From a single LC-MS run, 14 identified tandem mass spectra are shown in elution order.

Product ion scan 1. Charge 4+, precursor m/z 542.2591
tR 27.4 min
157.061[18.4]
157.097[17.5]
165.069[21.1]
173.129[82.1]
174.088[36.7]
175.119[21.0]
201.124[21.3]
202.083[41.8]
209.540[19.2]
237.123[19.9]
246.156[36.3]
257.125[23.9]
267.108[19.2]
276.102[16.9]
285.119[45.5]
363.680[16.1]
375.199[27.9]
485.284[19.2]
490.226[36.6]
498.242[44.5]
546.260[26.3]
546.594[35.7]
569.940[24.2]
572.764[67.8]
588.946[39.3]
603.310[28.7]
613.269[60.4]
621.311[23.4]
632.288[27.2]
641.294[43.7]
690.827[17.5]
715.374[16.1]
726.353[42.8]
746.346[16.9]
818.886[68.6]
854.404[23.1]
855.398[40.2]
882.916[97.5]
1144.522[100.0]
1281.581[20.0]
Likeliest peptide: NSTVGAGAQVHPFC(+57.02)HIDEAR, firm, 99%
Molecular formula: C91H140N30O30S; Calculated monoisotopic mass: 2165.0072 Da; Precursor mass error: +0.0 ppm; Share of listed intensity explained: 73%; Source protein: Bifunctional protein GlmU (glmU, Q0KF07)
Assignments: y9 = 1144.522, y16 2+ = 882.916, int. TV-CO = 173.129, y14 2+ = 818.886, y9 2+ = 572.764, b3-H2O = 285.119, y10 2+ = 641.294, b2 = 202.083, y16 3+ = 588.946, a2 = 174.088, y4 = 490.226, y2 = 246.156, y14 3+ iso1 = 546.594, y5 = 603.310, y3 = 375.199, y10-H2O 2+ = 632.288, y14 3+ = 546.260, y15 3+ = 569.940, int. GAQ = 257.125, y15 2+ = 854.404, int. TV = 201.124, y1 = 175.119, y10 = 1281.581, int. VG = 157.097, y11 2+ = 690.827, y12-NH3 2+ = 746.346
Looks chimeric with: M(+15.99)QTYEVELDGHER (3+), giving b2 = 276.102, y4 = 498.242, y5 = 613.269, y6 = 726.353, y7 = 855.398

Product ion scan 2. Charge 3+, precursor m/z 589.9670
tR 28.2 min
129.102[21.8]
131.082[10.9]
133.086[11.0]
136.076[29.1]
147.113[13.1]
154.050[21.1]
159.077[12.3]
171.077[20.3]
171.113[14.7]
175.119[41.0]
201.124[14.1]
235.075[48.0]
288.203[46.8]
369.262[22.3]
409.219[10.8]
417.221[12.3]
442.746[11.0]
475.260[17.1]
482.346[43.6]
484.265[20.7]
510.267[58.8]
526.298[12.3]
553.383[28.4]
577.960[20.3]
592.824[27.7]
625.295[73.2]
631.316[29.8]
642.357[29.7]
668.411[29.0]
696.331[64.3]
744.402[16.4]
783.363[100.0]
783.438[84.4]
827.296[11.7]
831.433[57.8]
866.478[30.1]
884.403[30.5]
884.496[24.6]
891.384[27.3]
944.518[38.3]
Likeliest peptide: RVIIADDTTSADTAYR, firm, 99%
Molecular formula: C74H122N22O28; Calculated monoisotopic mass: 1766.8799 Da; Precursor mass error: -0.4 ppm; Share of listed intensity explained: 54%; Source protein: Class I SAM-dependent methyltransferase (hemK1, Q0K7E3)
Assignments: y7 = 783.363, b7 = 783.438, y5 = 625.295, y6 = 696.331, y4 = 510.267, b4 = 482.346, y1 = 175.119, b8-H2O = 866.478, Y immonium = 136.076, b6 = 668.411, b5 = 553.383, b3 = 369.262, b9-H2O 2+ = 484.265, int. SA = 159.077, b8 2+ = 442.746, int. SA-CO = 131.082, y3 = 409.219

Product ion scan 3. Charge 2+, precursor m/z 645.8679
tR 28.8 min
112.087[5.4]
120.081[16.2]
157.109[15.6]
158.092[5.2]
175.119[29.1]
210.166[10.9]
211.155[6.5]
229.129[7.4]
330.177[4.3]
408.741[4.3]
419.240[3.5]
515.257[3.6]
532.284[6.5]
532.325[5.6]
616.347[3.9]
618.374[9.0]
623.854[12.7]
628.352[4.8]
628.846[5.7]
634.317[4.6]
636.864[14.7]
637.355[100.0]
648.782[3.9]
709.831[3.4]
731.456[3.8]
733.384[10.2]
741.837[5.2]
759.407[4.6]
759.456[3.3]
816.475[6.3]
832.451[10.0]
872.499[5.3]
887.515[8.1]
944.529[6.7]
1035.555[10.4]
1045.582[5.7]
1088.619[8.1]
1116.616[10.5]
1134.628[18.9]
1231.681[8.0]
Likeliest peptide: RVYINIGAGTAR, firm, 99%
Molecular formula: C56H95N19O16; Calculated monoisotopic mass: 1289.7204 Da; Precursor mass error: +0.6 ppm; Share of listed intensity explained: 73%; Source protein: ABC transporter substrate-binding protein (H16_A3660, Q0K5K4)
Assignments: prec-NH3 2+ = 637.355, y1 = 175.119, y11 = 1134.628, y1-H2O = 157.109, prec-H2O 2+ = 636.864, b11 = 1116.616, y10 = 1035.555, b8 = 887.515, a11 = 1088.619, y2-NH3 = 229.129, b9 = 944.529, y6 = 532.284, b7 = 816.475, b10 = 1045.582, b4 = 532.325, R-NH3 immonium = 112.087, y9 = 872.499, y1-NH3 = 158.092, b5-H2O = 628.352, y8 = 759.407, y3-NH3 = 330.177, b7 2+ = 408.741, a6 = 731.456, y6-NH3 = 515.257, b3 = 419.240, b6 = 759.456

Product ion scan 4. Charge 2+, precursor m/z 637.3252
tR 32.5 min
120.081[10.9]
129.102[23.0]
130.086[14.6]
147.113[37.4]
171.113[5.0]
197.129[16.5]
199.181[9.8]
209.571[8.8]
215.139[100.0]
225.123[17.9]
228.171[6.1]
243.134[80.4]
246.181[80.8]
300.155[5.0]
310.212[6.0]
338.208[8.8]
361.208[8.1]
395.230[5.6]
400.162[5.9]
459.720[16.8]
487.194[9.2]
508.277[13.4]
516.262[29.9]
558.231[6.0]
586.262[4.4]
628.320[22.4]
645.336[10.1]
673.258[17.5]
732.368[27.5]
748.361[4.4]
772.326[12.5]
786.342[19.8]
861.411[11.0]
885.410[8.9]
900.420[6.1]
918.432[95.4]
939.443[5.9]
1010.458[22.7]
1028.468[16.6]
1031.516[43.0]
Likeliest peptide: ELIGESHFDVK, firm, 99%
Molecular formula: C57H88N14O19; Calculated monoisotopic mass: 1272.6350 Da; Precursor mass error: +0.7 ppm; Share of listed intensity explained: 86%; Source protein: NirD/YgiW/YdeI family stress tolerance protein (H16_B0194, Q0K4S9)
Assignments: a2 = 215.139, y8 = 918.432, y2 = 246.181, b2 = 243.134, y9 = 1031.516, y1 = 147.113, y9 2+ = 516.262, y6 = 732.368, y1-H2O = 129.102, b9-H2O = 1010.458, prec-H2O 2+ = 628.320, b2-H2O = 225.123, y8 2+ = 459.720, b9 = 1028.468, y1-NH3 = 130.086, y4 = 508.277, y7 = 861.411, F immonium = 120.081, y5 = 645.336, int. SHFD = 487.194, b3-H2O = 338.208, y3 = 361.208, y8-H2O = 900.420, y2-H2O = 228.171, int. HFD = 400.162, b4-H2O = 395.230, int. IG = 171.113, int. IGE = 300.155, b7-H2O = 748.361

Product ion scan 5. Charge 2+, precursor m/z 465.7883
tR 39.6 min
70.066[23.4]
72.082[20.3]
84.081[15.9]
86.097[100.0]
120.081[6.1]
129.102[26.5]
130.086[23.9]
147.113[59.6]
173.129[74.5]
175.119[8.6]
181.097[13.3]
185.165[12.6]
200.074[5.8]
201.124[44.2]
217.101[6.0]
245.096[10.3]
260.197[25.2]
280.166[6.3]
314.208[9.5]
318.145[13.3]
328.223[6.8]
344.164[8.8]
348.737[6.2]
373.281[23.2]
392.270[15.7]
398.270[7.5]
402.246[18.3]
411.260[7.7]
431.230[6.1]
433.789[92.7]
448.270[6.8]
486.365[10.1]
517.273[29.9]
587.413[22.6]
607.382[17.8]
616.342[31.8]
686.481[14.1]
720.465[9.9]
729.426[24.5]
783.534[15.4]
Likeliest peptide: M(+15.99)PVTILLK, firm, 99%
Molecular formula: C43H79N9O11S; Calculated monoisotopic mass: 929.5620 Da; Precursor mass error: +0.1 ppm; Share of listed intensity explained: 65%; Source protein: DNA-directed RNA polymerase subunit beta (rpoB, Q0K606)
Assignments: L/I immonium = 86.097, prec-CH4SO 2+ = 433.789, y1 = 147.113, y1-H2O = 129.102, y2 = 260.197, y1-NH3 = 130.086, P immonium = 70.066, y3 = 373.281, y5 = 587.413, V immonium = 72.082, b6-CH4SO = 607.382, K-NH3 immonium = 84.081, y7 2+ = 392.270, y7 = 783.534, y6 = 686.481, b2-CH4SO = 181.097, b2 = 245.096, y4 = 486.365, b7-CH4SO = 720.465, b3 = 344.164, int. PVTI = 411.260, int. TIL = 328.223, b3-CH4SO = 280.166, a2 = 217.101
Looks chimeric with: SLLVDINR (2+), giving y1 = 175.119, b2 = 201.124, b3 = 314.208, y3 = 402.246, y4 = 517.273, y5 = 616.342, y6 = 729.426

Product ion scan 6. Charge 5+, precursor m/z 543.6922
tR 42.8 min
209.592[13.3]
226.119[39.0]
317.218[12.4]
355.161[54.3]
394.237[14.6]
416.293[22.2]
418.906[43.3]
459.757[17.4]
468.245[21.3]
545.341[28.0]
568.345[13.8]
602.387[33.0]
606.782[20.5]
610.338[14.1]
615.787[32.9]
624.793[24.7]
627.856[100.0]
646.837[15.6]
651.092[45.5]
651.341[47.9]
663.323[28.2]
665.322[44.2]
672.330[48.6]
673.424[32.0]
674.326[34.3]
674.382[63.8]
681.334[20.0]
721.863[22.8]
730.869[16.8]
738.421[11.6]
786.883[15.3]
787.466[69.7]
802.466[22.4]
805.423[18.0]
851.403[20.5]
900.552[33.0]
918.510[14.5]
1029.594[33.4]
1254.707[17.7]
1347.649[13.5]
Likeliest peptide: IPNTHLVMHGSSSVPQELLEEIRK, good, 90%
Molecular formula: C118H196N34O37S; Calculated monoisotopic mass: 2713.4221 Da; Precursor mass error: +0.9 ppm; Share of listed intensity explained: 52%; Source protein: Fructose-1,6-bisphosphate aldolase (fba, Q0KE54)
Assignments: y10 2+ = 627.856, y6 = 787.466, y5 = 674.382, int. PQE = 355.161, b13-H2O 2+ = 672.330, y10 3+ = 418.906, int. PQ = 226.119, y8 = 1029.594, y7 = 900.552, y4 = 545.341, b14-H2O 2+ = 721.863, int. PQEL = 468.245, b13 2+ = 681.334, y10 = 1254.707, b14 2+ = 730.869, y6 2+ = 394.237
Looks chimeric with: QIVLNAGEEASVVVAK (3+), giving y3 = 317.218, b5 = 568.345, y6 = 602.387, y7 = 673.424, y8 = 802.466

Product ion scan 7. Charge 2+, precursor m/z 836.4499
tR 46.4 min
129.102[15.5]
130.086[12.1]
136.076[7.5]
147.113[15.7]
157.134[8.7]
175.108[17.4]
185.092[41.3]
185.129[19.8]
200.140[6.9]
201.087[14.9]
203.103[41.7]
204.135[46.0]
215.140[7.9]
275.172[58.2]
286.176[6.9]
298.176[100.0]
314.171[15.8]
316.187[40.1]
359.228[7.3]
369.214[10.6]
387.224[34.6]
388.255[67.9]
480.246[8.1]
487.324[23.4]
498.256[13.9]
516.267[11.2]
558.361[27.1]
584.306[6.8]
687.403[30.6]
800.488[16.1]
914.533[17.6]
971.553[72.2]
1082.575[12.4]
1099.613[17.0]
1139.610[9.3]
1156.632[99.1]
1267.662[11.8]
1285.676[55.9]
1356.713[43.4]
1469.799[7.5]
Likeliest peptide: TTLAEGQGNIEAVLAGK, firm, 99%
Molecular formula: C71H122N20O26; Calculated monoisotopic mass: 1670.8839 Da; Precursor mass error: +0.8 ppm; Share of listed intensity explained: 97%; Source protein: Phasin (PHA-granule associated protein) (phaP3, Q0K9Q2)
Assignments: b3-H2O = 298.176, y12 = 1156.632, y10 = 971.553, y4 = 388.255, y3 = 275.172, y13 = 1285.676, y2 = 204.135, y14 = 1356.713, b2 = 203.103, b2-H2O = 185.092, b3 = 316.187, b4 = 387.224, y7 = 687.403, y6 = 558.361, y5 = 487.324, int. LA = 185.129, y9 = 914.533, a2 = 175.108, y11 = 1099.613, y8 = 800.488, int. LAE = 314.171, y1 = 147.113, y1-H2O = 129.102, int. AE = 201.087, b5-H2O = 498.256, y11-NH3 = 1082.575, y1-NH3 = 130.086, y13-H2O = 1267.662, b5 = 516.267, b4-H2O = 369.214, y12-NH3 = 1139.610, int. LA-CO = 157.134, int. TL = 215.140, y15 = 1469.799, a4 = 359.228, int. TLA = 286.176

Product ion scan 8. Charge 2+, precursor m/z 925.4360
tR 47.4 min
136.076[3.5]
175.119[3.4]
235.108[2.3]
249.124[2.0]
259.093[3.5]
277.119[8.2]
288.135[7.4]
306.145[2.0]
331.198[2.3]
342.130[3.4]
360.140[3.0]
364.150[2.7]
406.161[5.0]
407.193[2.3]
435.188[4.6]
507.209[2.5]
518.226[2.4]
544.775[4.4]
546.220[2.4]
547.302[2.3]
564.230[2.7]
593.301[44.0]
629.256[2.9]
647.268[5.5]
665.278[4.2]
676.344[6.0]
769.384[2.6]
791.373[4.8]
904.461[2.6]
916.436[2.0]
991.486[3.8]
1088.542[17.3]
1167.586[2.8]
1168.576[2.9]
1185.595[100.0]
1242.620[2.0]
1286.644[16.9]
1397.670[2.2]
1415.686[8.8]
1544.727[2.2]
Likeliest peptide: ASFEETPPSLDEMQLR, firm, 99%
Molecular formula: C79H124N20O29S; Calculated monoisotopic mass: 1848.8564 Da; Precursor mass error: +0.6 ppm; Share of listed intensity explained: 95%; Source protein: N-acetyltransferase family protein (pat, Q0K5S7)
Assignments: y10 = 1185.595, y10 2+ = 593.301, y9 = 1088.542, y11 = 1286.644, y12 = 1415.686, int. FE = 277.119, b3-H2O = 288.135, y5 = 676.344, b6-H2O = 647.268, int. FEE = 406.161, y6 = 791.373, b4 = 435.188, y9 2+ = 544.775, b6 = 665.278, y8 = 991.486, int. EE = 259.093, y1 = 175.119, int. EET-H2O = 342.130, int. EET = 360.140, y10-NH3 = 1168.576, y10-H2O = 1167.586, int. SFE = 364.150, b5 = 564.230, y7 = 904.461, int. FEET = 507.209, b5-H2O = 546.220, y4 = 547.302, int. SF = 235.108, a4 = 407.193, y13 = 1544.727, y12-H2O = 1397.670, prec-H2O 2+ = 916.436, b3 = 306.145, int. FE-CO = 249.124

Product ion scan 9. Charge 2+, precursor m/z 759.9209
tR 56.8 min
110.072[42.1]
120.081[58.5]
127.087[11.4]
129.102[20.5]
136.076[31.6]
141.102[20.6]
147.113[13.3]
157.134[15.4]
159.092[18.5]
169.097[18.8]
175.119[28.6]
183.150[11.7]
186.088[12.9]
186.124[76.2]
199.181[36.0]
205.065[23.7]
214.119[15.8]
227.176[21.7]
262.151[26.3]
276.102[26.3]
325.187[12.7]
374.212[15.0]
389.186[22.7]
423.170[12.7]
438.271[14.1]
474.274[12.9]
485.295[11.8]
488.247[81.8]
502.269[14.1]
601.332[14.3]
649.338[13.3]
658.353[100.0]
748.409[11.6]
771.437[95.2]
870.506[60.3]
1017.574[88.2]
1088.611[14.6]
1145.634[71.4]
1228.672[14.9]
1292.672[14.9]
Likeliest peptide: LLM(+15.99)GAFVLGLPESR, firm, 99%
Molecular formula: C69H115N17O19S; Calculated monoisotopic mass: 1517.8276 Da; Precursor mass error: -0.2 ppm; Share of listed intensity explained: 73%; Source protein: Aerobic-type carbon monoxide dehydrogenase homolog, large subunit (coxL1, Q0KEI3)
Assignments: y6 = 658.353, y7 = 771.437, y9 = 1017.574, y4 = 488.247, y11 = 1145.634, y8 = 870.506, F immonium = 120.081, a2 = 199.181, y1 = 175.119, y2 = 262.151, int. M(+15.99)GA = 276.102, int. M(+15.99)G = 205.065, int. LM(+15.99)GA = 389.186, b2 = 227.176, b3 = 374.212, y12-CH4SO = 1228.672, y12 = 1292.672, y10 = 1088.611, y5 = 601.332, b5-CH4SO = 438.271, b5 = 502.269, b6 = 649.338, a5 = 474.274, int. M(+15.99)GAF = 423.170, b7 = 748.409

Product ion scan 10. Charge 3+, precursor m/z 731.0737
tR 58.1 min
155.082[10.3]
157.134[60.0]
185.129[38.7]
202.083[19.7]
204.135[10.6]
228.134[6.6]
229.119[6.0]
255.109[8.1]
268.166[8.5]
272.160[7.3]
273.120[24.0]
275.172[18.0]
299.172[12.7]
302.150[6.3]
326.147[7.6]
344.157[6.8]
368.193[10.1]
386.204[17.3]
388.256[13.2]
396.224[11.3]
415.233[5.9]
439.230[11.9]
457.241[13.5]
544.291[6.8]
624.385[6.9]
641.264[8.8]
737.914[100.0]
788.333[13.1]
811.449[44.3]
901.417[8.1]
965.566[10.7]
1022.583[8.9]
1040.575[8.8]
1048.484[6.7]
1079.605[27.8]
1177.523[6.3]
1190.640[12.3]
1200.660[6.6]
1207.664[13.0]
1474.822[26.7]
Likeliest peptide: AINSAIFPGIQGGPLMHVIAGK, firm, 99%
Molecular formula: C100H163N27O26S; Calculated monoisotopic mass: 2190.1983 Da; Precursor mass error: +0.4 ppm; Share of listed intensity explained: 87%; Source protein: Serine hydroxymethyltransferase (glyA, Q0K7W0)
Assignments: y15 2+ = 737.914, a2 = 157.134, y16 2+ = 811.449, b2 = 185.129, y11 = 1079.605, y15 = 1474.822, int. NSA = 273.120, int. NS = 202.083, y3 = 275.172, b4 = 386.204, b5 = 457.241, y4 = 388.256, y12 = 1207.664, b3 = 299.172, y12-NH3 = 1190.640, b5-H2O = 439.230, int. PGIQ = 396.224, y9 = 965.566, y2 = 204.135, int. PG = 155.082, b4-H2O = 368.193, y10 = 1022.583, int. PGI = 268.166, int. NSA-H2O = 255.109, int. SAI = 272.160, y6 = 624.385, int. IN = 228.134, int. FPG = 302.150, int. IFPG = 415.233

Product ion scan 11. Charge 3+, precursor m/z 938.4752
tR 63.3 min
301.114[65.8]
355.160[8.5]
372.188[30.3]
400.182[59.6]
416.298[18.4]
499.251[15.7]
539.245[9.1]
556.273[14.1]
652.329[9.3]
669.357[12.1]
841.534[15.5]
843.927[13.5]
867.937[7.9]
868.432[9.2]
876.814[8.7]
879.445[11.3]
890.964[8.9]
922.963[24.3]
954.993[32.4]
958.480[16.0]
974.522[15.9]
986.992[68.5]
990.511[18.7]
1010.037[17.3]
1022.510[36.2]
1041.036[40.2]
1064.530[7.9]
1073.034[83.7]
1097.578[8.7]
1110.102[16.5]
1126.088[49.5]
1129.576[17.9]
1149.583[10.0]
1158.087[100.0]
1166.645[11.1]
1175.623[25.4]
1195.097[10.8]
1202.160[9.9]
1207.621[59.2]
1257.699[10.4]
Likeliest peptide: DANVVGITAGASAPEEM(+15.99)VEDVINALRR, good, 90%
Molecular formula: C117H197N35O43S; Calculated monoisotopic mass: 2812.4025 Da; Precursor mass error: +0.4 ppm; Share of listed intensity explained: 86%; Source protein: 4-hydroxy-3-methylbut-2-enyl diphosphate reductase (ispH, Q0JZ73)
Assignments: y22 2+ = 1158.087, y20 2+ = 1073.034, y18 2+ = 986.992, b3 = 301.114, b4 = 400.182, y23 2+ = 1207.621, y22-CH4SO 2+ = 1126.088, y20-CH4SO 2+ = 1041.036, y19 2+ = 1022.510, y18-CH4SO 2+ = 954.993, a4 = 372.188, y23-CH4SO 2+ = 1175.623, y16 2+ = 922.963, y19-CH4SO 2+ = 990.511, y21 2+ = 1129.576, y17 2+ = 958.480, b5 = 499.251, y7 = 841.534, b6 = 556.273, y14 2+ = 843.927, b7 = 669.357, y15 2+ = 879.445, y22-NH3 2+ = 1149.583, b7-NH3 = 652.329, b6-NH3 = 539.245, y16-CH4SO 2+ = 890.964, y21-CH4SO 2+ = 1097.578, y20-NH3 2+ = 1064.530

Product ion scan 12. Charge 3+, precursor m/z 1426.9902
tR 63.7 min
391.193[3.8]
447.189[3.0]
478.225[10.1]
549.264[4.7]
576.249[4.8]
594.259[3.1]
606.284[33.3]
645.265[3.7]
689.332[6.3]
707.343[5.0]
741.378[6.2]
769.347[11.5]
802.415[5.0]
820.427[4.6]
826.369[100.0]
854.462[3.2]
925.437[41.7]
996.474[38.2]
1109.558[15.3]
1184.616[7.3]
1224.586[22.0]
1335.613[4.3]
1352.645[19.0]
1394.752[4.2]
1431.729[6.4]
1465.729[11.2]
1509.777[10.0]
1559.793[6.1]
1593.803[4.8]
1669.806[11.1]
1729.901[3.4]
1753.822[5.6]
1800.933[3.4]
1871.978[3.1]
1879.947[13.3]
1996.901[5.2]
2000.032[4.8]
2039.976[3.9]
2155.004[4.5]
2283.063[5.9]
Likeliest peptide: SVMEFLLINHPLDC(+57.02)PIC(+57.02)DQGGEC(+57.02)QLQDLAVGYGASESR, firm, 99%
Molecular formula: C181H284N50O62S4; Calculated monoisotopic mass: 4277.9490 Da; Precursor mass error: -0.1 ppm; Share of listed intensity explained: 90%; Source protein: NADH-quinone oxidoreductase (nuoG, Q0KCS4)
Assignments: y8 = 826.369, y9 = 925.437, y10 = 996.474, y6 = 606.284, y12 = 1224.586, y13 = 1352.645, y11 = 1109.558, b16 = 1879.947, y7 = 769.347, y14 = 1465.729, b14 = 1669.806, y4 = 478.225, b13 = 1509.777, b10 = 1184.616, b6-H2O = 689.332, b19 = 2283.063, y16 = 1753.822, y19 = 1996.901, b6 = 707.343, b7-H2O = 802.415, b5-H2O = 576.249, y5 = 549.264, b7 = 820.427, b18 = 2155.004, y13-NH3 = 1335.613, b12 = 1394.752, b17 = 2039.976, y3 = 391.193, b5 = 594.259, b4 = 447.189

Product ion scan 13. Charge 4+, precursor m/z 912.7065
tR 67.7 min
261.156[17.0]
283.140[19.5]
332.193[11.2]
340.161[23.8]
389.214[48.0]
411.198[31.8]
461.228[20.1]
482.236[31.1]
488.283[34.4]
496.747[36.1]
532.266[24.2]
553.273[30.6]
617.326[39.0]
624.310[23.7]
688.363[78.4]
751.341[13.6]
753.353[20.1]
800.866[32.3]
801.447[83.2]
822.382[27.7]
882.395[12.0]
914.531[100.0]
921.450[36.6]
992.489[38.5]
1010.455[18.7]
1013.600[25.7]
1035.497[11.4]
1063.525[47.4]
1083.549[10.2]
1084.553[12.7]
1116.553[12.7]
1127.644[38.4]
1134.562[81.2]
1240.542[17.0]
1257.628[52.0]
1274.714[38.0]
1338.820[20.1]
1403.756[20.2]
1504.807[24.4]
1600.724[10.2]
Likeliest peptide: FGVSAAAM(+15.99)AVAAAPGAGGAAAAEEQTEFNVILAEVGANK, firm, 99%
Molecular formula: C158H251N43O54S; Calculated monoisotopic mass: 3646.7937 Da; Precursor mass error: +0.9 ppm; Share of listed intensity explained: 74%; Source protein: Large ribosomal subunit protein bL12 (rplL, Q0K605)
Assignments: y9 = 914.531, y8 = 801.447, b13 = 1134.562, y7 = 688.363, y26 2+ = 1257.628, y4 = 389.214, b12 = 1063.525, y6 = 617.326, b11 = 992.489, y11 = 1127.644, y12 = 1274.714, b10 = 921.450, y5 = 488.283, int. PGAGGA = 411.198, b9 = 822.382, y10 = 1013.600, y14 = 1504.807, int. PGAGG = 340.161, y13 = 1403.756, int. PGAG = 283.140, y2 = 261.156, b8 = 751.341, y22 2+ = 1116.553, y3 = 332.193

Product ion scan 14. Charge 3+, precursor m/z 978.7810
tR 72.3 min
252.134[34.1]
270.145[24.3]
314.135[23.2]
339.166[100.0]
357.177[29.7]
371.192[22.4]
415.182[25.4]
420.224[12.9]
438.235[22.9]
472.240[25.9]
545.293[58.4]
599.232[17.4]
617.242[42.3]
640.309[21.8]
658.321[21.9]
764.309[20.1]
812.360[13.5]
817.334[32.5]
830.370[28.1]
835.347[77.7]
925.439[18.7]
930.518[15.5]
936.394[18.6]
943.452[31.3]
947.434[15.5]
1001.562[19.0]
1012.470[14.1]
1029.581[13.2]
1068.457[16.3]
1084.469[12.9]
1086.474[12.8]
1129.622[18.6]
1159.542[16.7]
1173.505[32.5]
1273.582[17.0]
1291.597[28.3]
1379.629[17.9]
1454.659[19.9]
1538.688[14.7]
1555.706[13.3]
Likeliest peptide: AALDTWGDISFNYTPTDTSDFAPTASVA, good, 90%
Molecular formula: C131H188N30O47; Calculated monoisotopic mass: 2933.3243 Da; Precursor mass error: -1.1 ppm; Share of listed intensity explained: 55%
Assignments: y6 = 545.293, int. PTDTSD = 617.242, int. APT-H2O = 252.134, b9 = 943.452, int. PTAS = 357.177, b12 = 1291.597, b8 = 830.370, b5 = 472.240, int. TPTD = 415.182, int. APT = 270.145, int. PTD = 314.135, b4 = 371.192, b6 = 658.321, b6-H2O = 640.309, b13 = 1454.659, b9-H2O = 925.439, y14 = 1379.629, b12-H2O = 1273.582, b11-H2O = 1159.542, b14-NH3 = 1538.688, b10-H2O = 1012.470, b8-H2O = 812.360, b14 = 1555.706

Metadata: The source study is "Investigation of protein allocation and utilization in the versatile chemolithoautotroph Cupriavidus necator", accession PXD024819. Species: Cupriavidus necator H16. The study asks how the chemolithoautotroph Cupriavidus necator H16 allocates its proteome across growth conditions. Cells were grown in chemostats limited by fructose, formate, succinate or ammonium, with the dilution (growth) rate raised stepwise from 0.05 to 0.25 per hour. Steady-state proteomes were quantified label-free and used to constrain a resource balance analysis model. Bead-beating lysis in urea/TEAB, DTT reduction, chloroacetamide alkylation, Lys-C and trypsin digestion, SPE cleanup; nanoLC C18 (50 cm) 90 min gradient on Q Exactive HF, data-dependent top-8 acquisition, label-free. Sample details: strain: H16 (DSM 428); genome: GCA_000009285.2; material: whole cells; setting: chemostat steady state; medium: minimal medium, ammonium limitation (fructose carbon source); dilution rate: 0.25 per hour. The digestion used trypsin. These are HCD spectra acquired on Q Exactive HF.